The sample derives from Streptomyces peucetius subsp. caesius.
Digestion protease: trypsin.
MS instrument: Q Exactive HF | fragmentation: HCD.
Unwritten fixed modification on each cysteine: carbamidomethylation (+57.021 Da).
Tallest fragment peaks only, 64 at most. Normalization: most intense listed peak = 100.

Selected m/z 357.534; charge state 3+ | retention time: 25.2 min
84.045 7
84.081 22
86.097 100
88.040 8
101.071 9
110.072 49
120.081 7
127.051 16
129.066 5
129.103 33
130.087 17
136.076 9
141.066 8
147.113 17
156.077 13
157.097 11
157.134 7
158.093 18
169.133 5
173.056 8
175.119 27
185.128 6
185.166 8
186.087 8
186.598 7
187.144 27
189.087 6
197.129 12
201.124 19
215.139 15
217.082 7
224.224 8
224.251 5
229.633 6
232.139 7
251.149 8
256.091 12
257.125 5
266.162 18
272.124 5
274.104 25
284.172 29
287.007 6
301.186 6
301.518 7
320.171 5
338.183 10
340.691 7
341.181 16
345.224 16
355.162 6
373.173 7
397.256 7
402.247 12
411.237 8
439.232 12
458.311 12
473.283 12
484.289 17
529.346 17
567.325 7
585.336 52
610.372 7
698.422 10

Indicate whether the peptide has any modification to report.
None to report.

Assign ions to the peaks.
84.081 (K-NH3 immonium), 86.097 (L/I immonium), 88.040 (D immonium), 110.072 (H immonium), 129.103 (a2), 130.087 (y1-NH3), 147.113 (y1), 157.097 (b2), 173.056 (int. GD), 187.144 (int. TI-CO), 189.087 (int. TS), 197.129 (int. TI-H2O), 201.124 (int. SL), 215.139 (int. TI), 217.082 (int. DT), 251.149 (int. LH), 256.091 (int. GDT-H2O), 266.162 (y2-H2O), 272.124 (b3), 274.104 (int. GDT), 284.172 (y2), 320.171 (int. SLH-H2O), 338.183 (int. SLH), 355.162 (b4-H2O), 373.173 (b4), 397.256 (y3), 439.232 (int. TSLH), 484.289 (y4), 567.325 (y5-H2O), 585.336 (y5), 698.422 (y6)

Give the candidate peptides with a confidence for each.
VGDTITSLHK (prob. 99%)

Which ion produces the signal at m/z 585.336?
At m/z 585.336: y5, corresponding to the last 5 residues (TSLHK), charge 1+.

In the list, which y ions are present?
y1, y2, y3, y4, y5 and y6.

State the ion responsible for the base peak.
mz=86.097; ion=L/I immonium; description=the immonium ion of leucine or isoleucine

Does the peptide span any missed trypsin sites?
No missed sites.